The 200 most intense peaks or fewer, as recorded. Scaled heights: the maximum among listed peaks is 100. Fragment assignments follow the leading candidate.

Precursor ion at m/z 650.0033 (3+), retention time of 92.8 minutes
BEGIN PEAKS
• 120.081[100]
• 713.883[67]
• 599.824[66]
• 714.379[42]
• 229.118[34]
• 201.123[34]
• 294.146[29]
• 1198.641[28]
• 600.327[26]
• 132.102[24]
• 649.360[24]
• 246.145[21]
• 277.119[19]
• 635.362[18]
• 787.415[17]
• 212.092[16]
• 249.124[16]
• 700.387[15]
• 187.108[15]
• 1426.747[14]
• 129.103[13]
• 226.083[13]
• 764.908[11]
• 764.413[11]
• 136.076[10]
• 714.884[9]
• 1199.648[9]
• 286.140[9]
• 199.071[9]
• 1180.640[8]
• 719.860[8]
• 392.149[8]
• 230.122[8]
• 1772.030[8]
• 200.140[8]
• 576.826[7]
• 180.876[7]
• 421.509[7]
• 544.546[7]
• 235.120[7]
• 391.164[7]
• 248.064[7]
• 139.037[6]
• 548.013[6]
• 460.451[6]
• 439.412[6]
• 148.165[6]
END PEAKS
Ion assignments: y1 at 132.102; y2 at 246.145; b2 at 229.118; b11 at 1198.641; b11^2+ at 599.824; b13 at 1426.747; b13^2+ at 713.883; b14^2+ at 787.415; b11-H2O at 1180.640; a2 at 201.123; int EF-CO at 249.124; int EF at 277.119; int LGD at 286.140; int FEN at 391.164; F immonium at 120.081; b2 M+1 at 230.122; b11^2+ M+1 at 600.327; b13^2+ M+1 at 714.379; b13^2+ M+2 at 714.884; b11 M+1 at 1199.648
Peptide matches:
#1 DILRKEASLGDVEFENL 0.90
PTMs: none
Chemical formula: C85H138N22O30
Error: -3.5 ppm
Share of listed intensity explained: 66%
Bonds covered: 6 of 16
From protein: Transcription initiation factor TFIID subunit 5 (LOC113506436, A0A7E5WY38)
Protein positions: 25-41
Organism: Trichoplusia ni
Observed mass: 1946.988 Da
Order taken from the database: D1-I2, L3-D11, V12-E13

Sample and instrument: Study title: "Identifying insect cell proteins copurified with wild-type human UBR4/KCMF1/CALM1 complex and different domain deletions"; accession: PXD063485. The sample was sourced from Trichoplusia ni. The sample: strain: High Five cells; material: purified recombinant human UBR4/KCMF1/CALM1 complex with copurified insect proteins; extract: HisTrap affinity and size-exclusion purification. The proteins were cleaved with Asp-N. The mass spectrometer used was Orbitrap Exploris 480, with HCD as the fragmentation method.